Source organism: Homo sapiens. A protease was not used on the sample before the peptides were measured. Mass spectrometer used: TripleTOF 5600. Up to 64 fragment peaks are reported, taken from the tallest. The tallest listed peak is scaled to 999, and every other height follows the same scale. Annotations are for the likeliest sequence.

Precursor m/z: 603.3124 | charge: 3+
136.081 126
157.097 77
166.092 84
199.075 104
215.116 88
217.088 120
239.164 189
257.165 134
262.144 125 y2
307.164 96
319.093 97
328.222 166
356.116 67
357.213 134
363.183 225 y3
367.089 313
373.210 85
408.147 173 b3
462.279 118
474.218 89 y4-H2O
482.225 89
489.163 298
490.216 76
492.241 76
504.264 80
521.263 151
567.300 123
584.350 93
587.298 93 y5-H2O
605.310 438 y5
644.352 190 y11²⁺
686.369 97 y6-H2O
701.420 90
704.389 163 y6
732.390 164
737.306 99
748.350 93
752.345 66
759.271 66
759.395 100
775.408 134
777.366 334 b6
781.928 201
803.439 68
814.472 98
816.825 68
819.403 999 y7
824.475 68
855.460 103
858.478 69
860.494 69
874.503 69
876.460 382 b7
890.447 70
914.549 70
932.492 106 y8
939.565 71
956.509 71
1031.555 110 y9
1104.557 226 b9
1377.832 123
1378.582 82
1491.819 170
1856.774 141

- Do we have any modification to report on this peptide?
  Modifications to report: none.

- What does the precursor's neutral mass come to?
  The expression (m/z − 1.00728) × 3 evaluates to 1806.915 Da.

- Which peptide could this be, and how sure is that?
  DEYLKQVIDVLETDK
Confidence: 90%
Other contenders: none found

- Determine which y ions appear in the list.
  y2, y3, y5, y6, y7, y8, y9 and y11.

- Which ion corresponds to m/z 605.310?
  Peak m/z 605.310 -> y5: the last 5 residues (LETDK), charge 1+.

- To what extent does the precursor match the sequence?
  The error is -5.4 ppm relative to the theoretical m/z of 603.3156.